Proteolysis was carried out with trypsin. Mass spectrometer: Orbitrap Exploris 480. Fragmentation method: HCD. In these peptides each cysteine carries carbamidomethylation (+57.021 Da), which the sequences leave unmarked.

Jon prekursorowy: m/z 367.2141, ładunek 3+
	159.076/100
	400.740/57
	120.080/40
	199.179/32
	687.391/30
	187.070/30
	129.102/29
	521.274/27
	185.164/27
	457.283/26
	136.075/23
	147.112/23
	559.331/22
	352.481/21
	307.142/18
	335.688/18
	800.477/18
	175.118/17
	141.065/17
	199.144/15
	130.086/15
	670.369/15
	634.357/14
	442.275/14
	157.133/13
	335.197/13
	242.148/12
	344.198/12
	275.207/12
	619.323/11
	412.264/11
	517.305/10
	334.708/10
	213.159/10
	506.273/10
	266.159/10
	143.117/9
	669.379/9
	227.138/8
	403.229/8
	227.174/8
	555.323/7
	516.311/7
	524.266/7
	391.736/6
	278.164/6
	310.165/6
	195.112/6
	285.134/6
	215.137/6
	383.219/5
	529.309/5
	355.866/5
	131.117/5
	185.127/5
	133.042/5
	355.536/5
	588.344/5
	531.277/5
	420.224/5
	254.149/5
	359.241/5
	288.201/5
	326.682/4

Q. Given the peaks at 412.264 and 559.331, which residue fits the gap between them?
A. The match is phenylalanine (F): gap 147.067, residue mass 147.068.

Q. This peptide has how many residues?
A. 9 amino acid residues.

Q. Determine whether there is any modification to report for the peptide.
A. No.

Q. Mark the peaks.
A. y1+ +K at 147.11; y2+ +K at 275.21; y3+ +H at 412.26; y4+ +F at 559.33; y5+ +Q at 687.39; y5++ at 344.20; y6+ +L at 800.48; y6++ at 400.74; y7++ +L at 457.28; b2+ +DA at 187.07; y1-H2O+ at 129.10; y1-NH3+ at 130.09; y5-NH3++ at 335.69; b5-NH3+ at 524.27; a2+ at 159.08; internal AL-CO at 157.13; internal AL at 185.13; internal LL-CO at 199.18; internal LL at 227.17; internal LQ at 242.15; internal HK at 266.16; internal FH at 285.13; F immonium at 120.08

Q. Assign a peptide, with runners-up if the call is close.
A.
1. DALLQFHKK (0.99)

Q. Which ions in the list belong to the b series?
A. b2.